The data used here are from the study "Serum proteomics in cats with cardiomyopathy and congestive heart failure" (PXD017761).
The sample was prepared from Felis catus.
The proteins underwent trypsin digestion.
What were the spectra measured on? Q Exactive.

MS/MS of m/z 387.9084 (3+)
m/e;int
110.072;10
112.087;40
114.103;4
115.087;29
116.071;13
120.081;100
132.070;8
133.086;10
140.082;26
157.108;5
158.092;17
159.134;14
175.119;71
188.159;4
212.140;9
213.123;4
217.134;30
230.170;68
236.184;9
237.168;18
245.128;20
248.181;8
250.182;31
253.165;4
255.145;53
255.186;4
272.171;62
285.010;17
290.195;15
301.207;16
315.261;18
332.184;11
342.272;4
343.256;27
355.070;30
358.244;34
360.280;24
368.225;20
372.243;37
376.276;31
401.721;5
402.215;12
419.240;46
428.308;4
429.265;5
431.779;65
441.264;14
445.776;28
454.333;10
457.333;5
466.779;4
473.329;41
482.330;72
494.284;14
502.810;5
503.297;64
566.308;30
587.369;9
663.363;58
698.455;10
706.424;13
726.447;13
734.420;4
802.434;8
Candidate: (+229.16)-IRPFFPR [near certain, 99%]
PTMs: a TMT 6/10/11-plex tag on the N-terminus | Molecular formula: C54[13C]4H89N14[15N]O10 | Monoisotopic mass: 1160.7021 Da | From protein: Fibrinogen beta chain (FGB, A0ABI7Z0Z5) | Position in protein: 524-530 | Protein's organism: Felis catus | Observed mass: 1160.703 Da
Peak annotations: 175.119 y1, 272.171 y2, 419.240 y3, 566.308 y4, 663.363 y5, 332.184 y5 2+, 343.256 b1, 250.182 b2 2+, 372.243 b4 2+, 445.776 b5 2+, 157.108 y1-H2O, 158.092 y1-NH3, 255.145 y2-NH3, 402.215 y3-NH3, 802.434 y6-NH3, 401.721 y6-NH3 2+, 482.330 b2-NH3, 290.195 b3-NH3 2+, 726.447 b4-NH3, 315.261 a1, 217.134 int. PF-CO, 245.128 int. PF, 112.087 imm(R-NH3), 120.081 imm(F), 230.170 intact tag